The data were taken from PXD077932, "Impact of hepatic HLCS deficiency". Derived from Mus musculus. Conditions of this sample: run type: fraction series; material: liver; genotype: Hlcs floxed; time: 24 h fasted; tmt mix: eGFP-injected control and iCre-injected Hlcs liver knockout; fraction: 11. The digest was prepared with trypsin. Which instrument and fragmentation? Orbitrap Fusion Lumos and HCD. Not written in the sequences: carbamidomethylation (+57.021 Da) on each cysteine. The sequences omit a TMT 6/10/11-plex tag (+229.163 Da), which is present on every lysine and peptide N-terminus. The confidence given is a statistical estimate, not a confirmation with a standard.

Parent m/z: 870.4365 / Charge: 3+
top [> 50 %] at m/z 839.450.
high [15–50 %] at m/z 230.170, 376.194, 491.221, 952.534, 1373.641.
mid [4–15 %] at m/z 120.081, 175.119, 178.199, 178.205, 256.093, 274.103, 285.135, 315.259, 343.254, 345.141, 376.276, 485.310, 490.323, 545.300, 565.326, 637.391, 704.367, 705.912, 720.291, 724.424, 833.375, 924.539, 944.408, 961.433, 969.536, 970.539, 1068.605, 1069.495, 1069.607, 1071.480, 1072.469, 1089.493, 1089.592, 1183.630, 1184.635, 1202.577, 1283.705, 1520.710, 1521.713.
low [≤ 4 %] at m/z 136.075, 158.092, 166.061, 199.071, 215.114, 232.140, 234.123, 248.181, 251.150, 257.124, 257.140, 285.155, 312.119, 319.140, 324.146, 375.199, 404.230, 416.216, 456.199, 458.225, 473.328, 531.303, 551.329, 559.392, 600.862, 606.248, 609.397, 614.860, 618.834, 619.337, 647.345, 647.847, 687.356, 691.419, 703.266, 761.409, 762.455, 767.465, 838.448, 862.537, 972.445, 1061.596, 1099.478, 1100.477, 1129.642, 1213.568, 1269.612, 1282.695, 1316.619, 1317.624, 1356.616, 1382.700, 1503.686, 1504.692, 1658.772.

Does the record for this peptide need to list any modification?
No.

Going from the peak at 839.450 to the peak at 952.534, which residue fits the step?
The peaks are 113.084 apart, matching leucine or isoleucine (L/I) with residue mass 113.084.

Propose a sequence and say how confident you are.
IFFSDIHFGNIQQINDDGSGR 99%

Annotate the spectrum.
175.12	y1
232.14	y2
376.19	y4
491.22	y5
606.25	y6
720.29	y7
833.38	y8
961.43	y9
1089.49	y10
1202.58	y11
1316.62	y12
1373.64	y13
1520.71	y14
343.25	b1
490.32	b2
637.39	b3
724.42	b4
839.45	b5
952.53	b6
1089.59	b7
545.30	b7^2
618.83	b8^2
647.35	b9^2
704.37	b10^2
158.09	y1-NH3
215.11	y2-NH3
703.27	y7-NH3
944.41	y9-NH3
1071.48	y10-H2O
1072.47	y10-NH3
1356.62	y13-NH3
1503.69	y14-NH3
315.26	a1
609.40	a3
924.54	a6
1061.60	a7
251.15	int. IH
257.12	int. QQ
257.14	int. HF-CO
285.14	int. HF
285.16	int. GNI
319.14	int. FGN
456.20	int. HFGN
120.08	imm F
230.17	cleaved tag
619.34	b8^2 iso1
647.85	b9^2 iso1
1317.62	y12 iso1
1504.69	y14-NH3 iso1
1521.71	y14 iso1

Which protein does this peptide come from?
Prolow-density lipoprotein receptor-related protein 1 (Lrp1, Q91ZX7), residues 2256 to 2276.

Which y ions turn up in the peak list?
y1, y2, y4, y5, y6, y7, y8, y9, y10, y11, y12, y13 and y14.